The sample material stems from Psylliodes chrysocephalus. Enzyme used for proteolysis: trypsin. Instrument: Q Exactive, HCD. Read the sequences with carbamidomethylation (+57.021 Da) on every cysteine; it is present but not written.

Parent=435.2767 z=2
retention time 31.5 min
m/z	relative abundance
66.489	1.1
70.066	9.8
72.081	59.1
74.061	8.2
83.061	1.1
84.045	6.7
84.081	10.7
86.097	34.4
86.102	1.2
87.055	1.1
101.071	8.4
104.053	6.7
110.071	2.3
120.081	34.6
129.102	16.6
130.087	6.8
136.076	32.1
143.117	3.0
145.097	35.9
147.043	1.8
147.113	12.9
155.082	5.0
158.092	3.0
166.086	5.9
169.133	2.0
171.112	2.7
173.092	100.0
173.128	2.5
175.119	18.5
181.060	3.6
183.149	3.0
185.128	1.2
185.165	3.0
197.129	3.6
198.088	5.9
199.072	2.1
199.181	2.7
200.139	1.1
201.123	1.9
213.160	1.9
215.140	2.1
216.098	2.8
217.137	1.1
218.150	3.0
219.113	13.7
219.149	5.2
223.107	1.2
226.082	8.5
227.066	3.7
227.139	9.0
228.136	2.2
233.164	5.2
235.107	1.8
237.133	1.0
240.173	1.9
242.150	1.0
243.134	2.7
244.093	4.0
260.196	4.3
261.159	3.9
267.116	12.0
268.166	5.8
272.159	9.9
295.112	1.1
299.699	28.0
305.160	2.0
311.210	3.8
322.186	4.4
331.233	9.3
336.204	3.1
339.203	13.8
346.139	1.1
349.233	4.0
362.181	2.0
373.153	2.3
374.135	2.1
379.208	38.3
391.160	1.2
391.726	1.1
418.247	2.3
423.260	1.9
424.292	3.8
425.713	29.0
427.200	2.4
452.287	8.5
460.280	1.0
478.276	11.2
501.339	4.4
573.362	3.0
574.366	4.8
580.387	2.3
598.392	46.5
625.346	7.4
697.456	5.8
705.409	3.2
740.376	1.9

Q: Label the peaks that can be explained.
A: 147.113 y1, 260.196 y2, 331.233 y3, 501.339 y5, 598.392 y6, 299.699 y6++, 697.456 y7, 349.233 y7++, 173.092 b2, 272.159 b3, 129.102 y1-H2O, 130.087 y1-NH3, 155.082 b2-H2O, 74.061 a1, 145.097 a2, 143.117 internal AV-CO, 169.133 internal VP-CO, 171.112 internal AV, 185.128 internal IA, 197.129 internal VP, 242.150 internal GIA, 268.166 internal AVP, 339.203 internal PGIA, 452.287 internal PGIAL, 70.066 imm(P), 72.081 imm(V), 84.081 imm(K-NH3), 86.097 imm(L/I)

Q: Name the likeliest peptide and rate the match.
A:
#1 TAVPGIALK 99%
Likely also present: QDFVGFR, charge 2, m/z 434.72; its peaks: 175.119 y1, 244.093 b2, 322.186 y2, 379.208 y3, 391.160 b3, 478.276 y4, 625.346 y5, 740.376 y6